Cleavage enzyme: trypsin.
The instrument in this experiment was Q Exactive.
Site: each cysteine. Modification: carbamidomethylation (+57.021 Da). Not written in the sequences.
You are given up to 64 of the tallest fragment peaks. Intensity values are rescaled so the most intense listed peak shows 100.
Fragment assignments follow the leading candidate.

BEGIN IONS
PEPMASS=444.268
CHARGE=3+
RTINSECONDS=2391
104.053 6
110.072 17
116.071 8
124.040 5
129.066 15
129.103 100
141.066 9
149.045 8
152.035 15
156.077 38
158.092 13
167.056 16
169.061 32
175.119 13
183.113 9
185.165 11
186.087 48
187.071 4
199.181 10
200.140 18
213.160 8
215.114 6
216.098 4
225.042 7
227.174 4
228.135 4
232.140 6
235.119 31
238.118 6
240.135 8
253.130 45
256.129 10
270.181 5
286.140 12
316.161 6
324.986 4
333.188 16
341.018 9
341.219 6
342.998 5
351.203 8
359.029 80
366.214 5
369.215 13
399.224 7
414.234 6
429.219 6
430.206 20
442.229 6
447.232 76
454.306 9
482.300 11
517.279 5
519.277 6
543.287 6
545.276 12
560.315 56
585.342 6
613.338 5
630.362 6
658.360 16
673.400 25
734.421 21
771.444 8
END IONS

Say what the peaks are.
175.119 is y1 +R | 232.140 is y2 +G | 333.188 is y3 +T | 447.232 is y4 +N | 560.315 is y5 +I | 673.400 is y6 +I | 158.092 is y1-NH3 | 215.114 is y2-NH3 | 316.161 is y3-NH3 | 429.219 is y4-H2O | 430.206 is y4-NH3 | 543.287 is y5-NH3 | 341.219 is int(IIN)

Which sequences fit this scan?
1. VKPSVFIINTGR	firm, 99%

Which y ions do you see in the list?
y1, y2, y3, y4, y5 and y6.

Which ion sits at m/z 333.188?
m/z 333.188 is labelled y3, which refers to the last 3 residues (TGR), charge 1+.

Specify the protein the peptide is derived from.
Glycerate dehydrogenase (HMPREF9195_02296, A0AA87TE26, Treponema medium), residues 226 to 237.